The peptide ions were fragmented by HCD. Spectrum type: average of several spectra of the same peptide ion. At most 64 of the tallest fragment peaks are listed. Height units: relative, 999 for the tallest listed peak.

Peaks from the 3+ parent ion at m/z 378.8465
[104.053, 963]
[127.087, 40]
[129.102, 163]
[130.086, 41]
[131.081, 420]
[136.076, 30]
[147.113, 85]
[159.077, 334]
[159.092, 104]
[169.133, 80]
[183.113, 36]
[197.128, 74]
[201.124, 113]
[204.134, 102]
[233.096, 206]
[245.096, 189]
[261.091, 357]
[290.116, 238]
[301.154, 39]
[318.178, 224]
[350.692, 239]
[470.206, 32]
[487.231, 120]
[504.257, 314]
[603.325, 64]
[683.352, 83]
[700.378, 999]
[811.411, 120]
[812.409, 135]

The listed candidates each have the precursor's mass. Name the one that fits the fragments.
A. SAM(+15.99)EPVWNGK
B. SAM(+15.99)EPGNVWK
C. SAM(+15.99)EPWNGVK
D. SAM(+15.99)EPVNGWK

Answer: A
The b and y ion matches total 8 for A, 5 for B, 5 for C and 6 for D.

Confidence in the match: near certain, 99%
Annotated peaks:
700.378 → y6
104.053 → immonium M
131.081 → a2
159.077 → b2
504.257 → y4
350.692 → y6²⁺
318.178 → y3
129.102 → y1-H2O
811.411 → y7-H2O
487.231 → y4-NH3
159.092 → immonium W
204.134 → y2
147.113 → y1
683.352 → y6-NH3
169.133 → int PV-CO
197.128 → int PV
603.325 → y5
130.086 → y1-NH3
301.154 → y3-NH3